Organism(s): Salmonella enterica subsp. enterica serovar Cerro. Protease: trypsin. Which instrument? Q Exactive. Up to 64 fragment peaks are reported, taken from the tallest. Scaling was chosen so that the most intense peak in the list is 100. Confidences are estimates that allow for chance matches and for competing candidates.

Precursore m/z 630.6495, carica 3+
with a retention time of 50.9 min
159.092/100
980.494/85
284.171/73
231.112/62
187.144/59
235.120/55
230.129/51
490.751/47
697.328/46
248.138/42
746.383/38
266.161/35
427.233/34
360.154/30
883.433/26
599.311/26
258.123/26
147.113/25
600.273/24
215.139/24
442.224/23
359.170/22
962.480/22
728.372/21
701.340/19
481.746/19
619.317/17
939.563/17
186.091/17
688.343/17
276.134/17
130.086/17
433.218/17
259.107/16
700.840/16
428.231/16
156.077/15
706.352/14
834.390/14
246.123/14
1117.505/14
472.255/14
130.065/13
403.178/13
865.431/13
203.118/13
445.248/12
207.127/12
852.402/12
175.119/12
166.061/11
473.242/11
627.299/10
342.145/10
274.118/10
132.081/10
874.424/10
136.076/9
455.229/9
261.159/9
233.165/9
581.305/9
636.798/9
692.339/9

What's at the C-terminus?
Lysine (K).

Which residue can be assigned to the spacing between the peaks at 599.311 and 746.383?
Between the peaks lies a gap of 147.072, matching phenylalanine (F), for which the residue mass is 147.068.

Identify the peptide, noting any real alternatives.
QFTIFSWPHFSLDHK [confident, 99%]

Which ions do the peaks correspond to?
immonium W 159.092
y8 980.494
y2 284.171
internal-TI-CO 187.144
internal-PH 235.120
y8^2 490.751
internal-PHFSLD 697.328
a2 248.138
y6 746.383
y2-H2O 266.161
b3-NH3 360.154
y7 883.433
y5 599.311
b2-H2O 258.123
y1 147.113
internal-TI 215.139
y7^2 442.224
b3-H2O 359.170
y8-H2O 962.480
y6-H2O 728.372
y11^2 isotope 701.340
y8-H2O^2 481.746
b5-H2O 619.317
b2 276.134
y1-NH3 130.086
y7-H2O^2 433.218
b2-NH3 259.107
y11^2 700.840
b6-H2O 706.352
internal-SW-CO 246.123
b4-H2O 472.255
y7-H2O 865.431
b4-NH3 473.242
internal-SW 274.118
internal-IF 261.159
internal-IF-CO 233.165
y5-H2O 581.305

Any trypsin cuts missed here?
It has none.

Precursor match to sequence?
Compared with the calculated m/z (630.6493), the error amounts to +0.3 ppm.

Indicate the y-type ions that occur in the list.
y1, y2, y5, y6, y7, y8 and y11.